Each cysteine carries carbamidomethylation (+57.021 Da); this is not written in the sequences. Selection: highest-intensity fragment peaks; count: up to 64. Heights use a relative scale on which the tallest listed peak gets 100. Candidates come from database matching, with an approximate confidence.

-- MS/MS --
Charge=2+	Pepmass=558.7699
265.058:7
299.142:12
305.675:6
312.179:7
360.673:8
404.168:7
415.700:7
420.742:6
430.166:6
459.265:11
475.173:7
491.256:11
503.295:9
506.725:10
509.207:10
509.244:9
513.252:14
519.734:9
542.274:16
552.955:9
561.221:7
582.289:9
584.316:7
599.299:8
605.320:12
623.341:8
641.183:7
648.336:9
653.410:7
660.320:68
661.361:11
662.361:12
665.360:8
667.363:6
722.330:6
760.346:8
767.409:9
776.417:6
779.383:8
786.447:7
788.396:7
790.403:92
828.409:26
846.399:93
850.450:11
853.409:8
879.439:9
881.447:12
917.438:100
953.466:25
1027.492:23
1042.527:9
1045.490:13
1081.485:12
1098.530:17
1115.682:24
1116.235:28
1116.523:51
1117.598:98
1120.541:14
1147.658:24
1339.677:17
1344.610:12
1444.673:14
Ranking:
  AQAWFNSHR [99%]
PTMs: none
Mass error: -0.7 ppm
Protein: PAT complex subunit CCDC47 (Ccdc47, Q9D024)
Position in protein: 164-172
Taxon: Mus musculus
Residues whose order the peaks leave open: N6-S7, H8-R9
What each peak is: 312.179 is y_2; 513.252 is y_4; 660.320 is y_5; 846.399 is y_6; 917.438 is y_7; 1045.490 is y_8; 1027.492 is y_8-H2O

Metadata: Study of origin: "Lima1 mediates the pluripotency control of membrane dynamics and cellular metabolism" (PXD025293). Species of origin: Mus musculus. Digested with trypsin. Instrument | timsTOF Pro. Note that fragments of known charge are reported as if singly charged.